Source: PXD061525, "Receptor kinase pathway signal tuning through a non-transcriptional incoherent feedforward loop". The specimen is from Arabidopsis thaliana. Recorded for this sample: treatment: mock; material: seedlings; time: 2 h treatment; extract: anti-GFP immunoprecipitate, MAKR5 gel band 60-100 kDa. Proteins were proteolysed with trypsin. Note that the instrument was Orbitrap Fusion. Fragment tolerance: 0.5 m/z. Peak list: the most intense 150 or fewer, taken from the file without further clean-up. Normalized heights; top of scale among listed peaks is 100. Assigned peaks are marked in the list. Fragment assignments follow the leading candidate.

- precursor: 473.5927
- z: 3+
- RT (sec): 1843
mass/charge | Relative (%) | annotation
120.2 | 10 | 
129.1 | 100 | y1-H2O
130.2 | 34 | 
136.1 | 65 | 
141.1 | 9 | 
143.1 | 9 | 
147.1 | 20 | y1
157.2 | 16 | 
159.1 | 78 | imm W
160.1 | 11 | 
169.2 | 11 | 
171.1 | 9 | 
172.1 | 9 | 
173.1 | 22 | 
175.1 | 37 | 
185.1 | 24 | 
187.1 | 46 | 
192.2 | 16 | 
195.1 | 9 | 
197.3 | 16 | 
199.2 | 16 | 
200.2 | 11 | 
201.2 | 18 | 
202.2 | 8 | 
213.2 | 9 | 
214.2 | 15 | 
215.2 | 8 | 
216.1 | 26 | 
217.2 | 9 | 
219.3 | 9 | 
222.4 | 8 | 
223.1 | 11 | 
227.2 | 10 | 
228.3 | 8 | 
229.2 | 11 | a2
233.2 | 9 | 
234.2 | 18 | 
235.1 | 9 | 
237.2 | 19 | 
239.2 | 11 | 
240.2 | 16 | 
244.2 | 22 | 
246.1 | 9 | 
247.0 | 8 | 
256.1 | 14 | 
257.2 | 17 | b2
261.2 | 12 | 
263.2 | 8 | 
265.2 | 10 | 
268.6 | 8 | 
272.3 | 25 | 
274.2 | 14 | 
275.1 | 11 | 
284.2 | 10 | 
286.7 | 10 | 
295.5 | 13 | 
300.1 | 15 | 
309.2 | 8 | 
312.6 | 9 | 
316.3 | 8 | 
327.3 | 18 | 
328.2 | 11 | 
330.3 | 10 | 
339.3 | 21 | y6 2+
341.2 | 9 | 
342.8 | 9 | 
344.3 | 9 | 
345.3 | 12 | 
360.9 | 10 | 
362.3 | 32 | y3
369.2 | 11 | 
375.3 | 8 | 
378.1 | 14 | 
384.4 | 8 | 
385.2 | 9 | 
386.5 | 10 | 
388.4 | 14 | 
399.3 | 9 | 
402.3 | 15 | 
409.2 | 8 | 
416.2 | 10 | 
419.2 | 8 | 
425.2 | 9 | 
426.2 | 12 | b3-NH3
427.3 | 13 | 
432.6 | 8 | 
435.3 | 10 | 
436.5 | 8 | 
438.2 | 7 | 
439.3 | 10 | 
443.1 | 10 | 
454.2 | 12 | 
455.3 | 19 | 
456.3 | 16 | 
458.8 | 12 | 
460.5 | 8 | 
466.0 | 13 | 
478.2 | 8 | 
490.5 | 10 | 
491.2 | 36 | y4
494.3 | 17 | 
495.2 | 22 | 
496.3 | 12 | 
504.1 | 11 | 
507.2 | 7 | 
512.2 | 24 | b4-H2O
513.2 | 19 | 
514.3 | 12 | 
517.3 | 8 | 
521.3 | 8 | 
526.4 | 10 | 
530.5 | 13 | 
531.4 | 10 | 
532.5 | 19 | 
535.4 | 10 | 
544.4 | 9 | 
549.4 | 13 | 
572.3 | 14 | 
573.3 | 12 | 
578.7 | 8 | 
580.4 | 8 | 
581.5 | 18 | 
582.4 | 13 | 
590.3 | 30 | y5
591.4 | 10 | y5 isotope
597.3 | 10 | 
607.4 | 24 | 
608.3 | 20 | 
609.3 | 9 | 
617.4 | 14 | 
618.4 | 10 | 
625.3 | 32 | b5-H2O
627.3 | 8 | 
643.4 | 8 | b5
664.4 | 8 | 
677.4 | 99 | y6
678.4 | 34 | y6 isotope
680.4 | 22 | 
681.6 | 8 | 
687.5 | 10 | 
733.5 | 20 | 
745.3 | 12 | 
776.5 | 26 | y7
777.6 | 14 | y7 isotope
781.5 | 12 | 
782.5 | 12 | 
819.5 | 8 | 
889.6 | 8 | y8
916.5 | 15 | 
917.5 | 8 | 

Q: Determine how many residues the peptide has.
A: The peptide has 12 residues.

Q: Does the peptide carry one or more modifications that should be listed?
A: No reportable modification.

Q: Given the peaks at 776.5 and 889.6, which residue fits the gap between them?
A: The separation is 113.1, consistent with leucine or isoleucine (L/I) at residue mass 113.1.

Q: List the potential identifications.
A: QQWSLVSVESKK
How sure: 0.99

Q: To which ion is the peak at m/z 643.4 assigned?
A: The peak at m/z 643.4 comes from b5, that is, the first 5 residues (QQWSL), charge 1+.